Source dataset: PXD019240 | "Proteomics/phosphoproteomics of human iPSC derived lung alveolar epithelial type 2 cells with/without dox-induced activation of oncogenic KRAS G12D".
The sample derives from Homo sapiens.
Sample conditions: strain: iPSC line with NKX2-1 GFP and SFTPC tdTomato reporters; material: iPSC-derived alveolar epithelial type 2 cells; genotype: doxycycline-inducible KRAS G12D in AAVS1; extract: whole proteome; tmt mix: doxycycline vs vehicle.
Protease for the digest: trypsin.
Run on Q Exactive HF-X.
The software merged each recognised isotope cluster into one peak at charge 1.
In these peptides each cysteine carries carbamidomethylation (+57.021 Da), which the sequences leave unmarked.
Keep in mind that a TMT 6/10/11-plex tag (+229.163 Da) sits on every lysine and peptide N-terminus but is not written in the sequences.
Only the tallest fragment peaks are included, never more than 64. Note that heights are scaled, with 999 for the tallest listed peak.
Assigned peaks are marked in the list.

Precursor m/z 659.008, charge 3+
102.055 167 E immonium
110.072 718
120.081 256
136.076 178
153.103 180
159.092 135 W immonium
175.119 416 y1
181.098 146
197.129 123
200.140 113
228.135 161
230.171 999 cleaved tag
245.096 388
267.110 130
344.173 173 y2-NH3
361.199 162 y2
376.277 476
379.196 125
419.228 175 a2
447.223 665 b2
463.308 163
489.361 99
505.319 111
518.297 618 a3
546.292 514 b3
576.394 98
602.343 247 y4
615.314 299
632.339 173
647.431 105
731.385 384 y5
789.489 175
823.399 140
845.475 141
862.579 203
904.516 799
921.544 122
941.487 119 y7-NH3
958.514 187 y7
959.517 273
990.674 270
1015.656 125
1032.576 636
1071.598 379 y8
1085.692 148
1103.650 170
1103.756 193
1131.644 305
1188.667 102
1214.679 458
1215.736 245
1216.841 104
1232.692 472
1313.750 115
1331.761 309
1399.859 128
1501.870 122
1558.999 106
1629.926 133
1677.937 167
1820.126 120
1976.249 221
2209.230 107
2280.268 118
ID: GCVNPM(ox)INIEQLWR
Confidence: 99%
Modified residues: oxidation on M6
Elemental formula: C83[13C]4H140N23[15N]O24S2
Calculated monoisotopic mass: 1974.0018 Da
Source protein: Cleavage stimulation factor subunit 3 (CSTF3, Q12996)
Location: 175-188
Taxon: Homo sapiens
Stretches of unproven order: G1-C2, N4-M6, N8-I9, Q11-L12